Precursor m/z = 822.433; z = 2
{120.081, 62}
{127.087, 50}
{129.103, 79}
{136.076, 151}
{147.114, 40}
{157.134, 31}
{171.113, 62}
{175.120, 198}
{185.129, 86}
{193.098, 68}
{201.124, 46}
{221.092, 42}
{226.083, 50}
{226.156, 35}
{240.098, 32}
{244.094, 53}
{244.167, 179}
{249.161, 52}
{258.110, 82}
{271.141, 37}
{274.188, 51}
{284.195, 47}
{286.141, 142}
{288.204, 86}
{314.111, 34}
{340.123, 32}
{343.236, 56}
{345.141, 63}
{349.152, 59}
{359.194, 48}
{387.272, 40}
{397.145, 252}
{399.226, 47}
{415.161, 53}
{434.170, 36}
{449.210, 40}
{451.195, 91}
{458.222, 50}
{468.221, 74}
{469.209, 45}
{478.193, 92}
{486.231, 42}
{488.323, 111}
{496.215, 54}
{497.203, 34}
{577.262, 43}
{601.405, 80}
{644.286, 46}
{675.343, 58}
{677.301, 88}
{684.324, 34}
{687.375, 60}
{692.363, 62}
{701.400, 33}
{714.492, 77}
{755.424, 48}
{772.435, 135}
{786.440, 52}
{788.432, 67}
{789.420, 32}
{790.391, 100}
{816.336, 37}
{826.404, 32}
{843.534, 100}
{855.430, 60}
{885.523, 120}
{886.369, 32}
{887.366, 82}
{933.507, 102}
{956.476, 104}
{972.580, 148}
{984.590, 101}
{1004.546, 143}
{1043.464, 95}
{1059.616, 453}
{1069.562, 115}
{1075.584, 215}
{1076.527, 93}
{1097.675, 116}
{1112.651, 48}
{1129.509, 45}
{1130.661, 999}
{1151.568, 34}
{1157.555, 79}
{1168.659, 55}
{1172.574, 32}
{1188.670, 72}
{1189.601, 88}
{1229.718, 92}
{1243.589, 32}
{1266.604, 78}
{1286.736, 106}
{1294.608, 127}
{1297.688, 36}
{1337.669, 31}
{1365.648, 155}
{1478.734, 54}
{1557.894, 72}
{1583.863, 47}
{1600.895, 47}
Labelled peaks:
| m/z | ion |
|---|---|
| 175.120 | y1 +R |
| 274.188 | y2 +V |
| 387.272 | y3 +L |
| 488.323 | y4 +T |
| 601.405 | y5 +L |
| 714.492 | y6 +L |
| 843.534 | y7 +E |
| 972.580 | y8 +E |
| 1059.616 | y9 +S |
| 1130.661 | y10 +A |
| 1229.718 | y11 +V |
| 1286.736 | y12 +G |
| 244.094 | b2 +EN |
| 415.161 | b4 +NG |
| 1043.464 | b10 |
| 1112.651 | y10-H2O |
| 226.083 | b2-H2O |
| 340.123 | b3-H2O |
| 397.145 | b4-H2O |
| 496.215 | b5-H2O |
| 497.203 | b5-NH3 |
| 271.141 | int(NGV) |
Sequences that fit: {"ENNGVASEELLTLVR": "50%", "ENNGVASEELLTIVR": "50%"}
Precursor neutral mass: 1642.851 Da

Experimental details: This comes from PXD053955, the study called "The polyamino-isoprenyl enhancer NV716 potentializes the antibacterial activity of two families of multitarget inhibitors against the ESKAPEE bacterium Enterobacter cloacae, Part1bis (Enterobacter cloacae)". Organism: Enterobacter cloacae. Sample conditions: strain: ATCC 23355; material: cell lysate; extract: streptavidin enrichment of click-labelled proteins. Digestion enzyme: trypsin. MS used: Q Exactive Plus. Fragment m/z values are singly charged equivalents where a charge could be assigned, and as recorded otherwise.